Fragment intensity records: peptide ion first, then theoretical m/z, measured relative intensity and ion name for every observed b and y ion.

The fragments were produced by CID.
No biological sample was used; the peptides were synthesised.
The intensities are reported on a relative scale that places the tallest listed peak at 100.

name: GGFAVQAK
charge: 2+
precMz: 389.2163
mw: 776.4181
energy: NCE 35
x: [115.0502,147.1128,218.1499,223.1421,262.1186,332.1949,333.1557,346.2085,360.7056,432.2242,445.2769,516.3140,560.2827,631.3198,663.3824]
ab: [2,46,30,1,36,100,76,47,11,39,99,97,62,21,16]
ion: ["b2","y1","y2","y4++","b3","y6++","b4","y3","y7++","b5","y4","y5","b6","b7","y6"]

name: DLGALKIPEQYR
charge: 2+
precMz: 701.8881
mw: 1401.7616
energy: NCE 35
x: [229.1183,286.1397,338.1823,357.1768,403.2138,404.7500,466.2408,467.2613,470.2609,523.8033,533.3006,559.3218,587.8326,595.2834,598.3559,614.8323,644.3746,692.3362,711.4399,805.4203,808.4927,933.5153,937.5353,1046.5994,1065.5939,1117.6365,1174.6578,1228.6572]
ab: [3,10,2,18,1,1,10,3,20,5,1,4,14,2,5,1,47,100,29,57,1,38,4,13,1,2,2,2]
ion: ["b2","b3","y2","b4","y6++","b8++","y3","y7++","b5","y8++","b10++","y9++","y10++","y4","b6","b11++","y11++","y5","b7","y6","b8","y7","b9","y8","b10","y9","y10","b11"]

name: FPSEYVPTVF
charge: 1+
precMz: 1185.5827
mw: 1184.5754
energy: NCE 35
x: [332.1605,366.2024,461.2031,463.2551,562.3235,624.2664,723.3348,725.3868,820.3876,854.4294,921.4352,941.4615,1020.5037,1038.5143]
ab: [1,1,5,19,6,6,100,1,2,1,12,1,78,2]
ion: ["b3","y3","b4","y4","y5","b5","b6","y6","b7","y7","b8","y8","b9","y9"]

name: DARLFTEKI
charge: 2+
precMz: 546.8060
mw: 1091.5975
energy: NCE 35
x: [187.0713,260.1969,302.1661,319.1814,343.1725,352.6899,389.2395,417.2112,453.7740,456.2565,481.2587,489.2926,490.2871,603.3250,637.3555,704.3726,750.4396,833.4152,906.5407,961.5101,977.5778]
ab: [1,13,1,1,5,1,2,1,4,6,11,94,100,25,3,18,2,95,1,15,1]
ion: ["b2","y2","b5++","y5++","b3","b6++","y3","b7++","y7++","b4","b8++","y8++","y4","b5","y5","b6","y6","b7","y7","b8","y8"]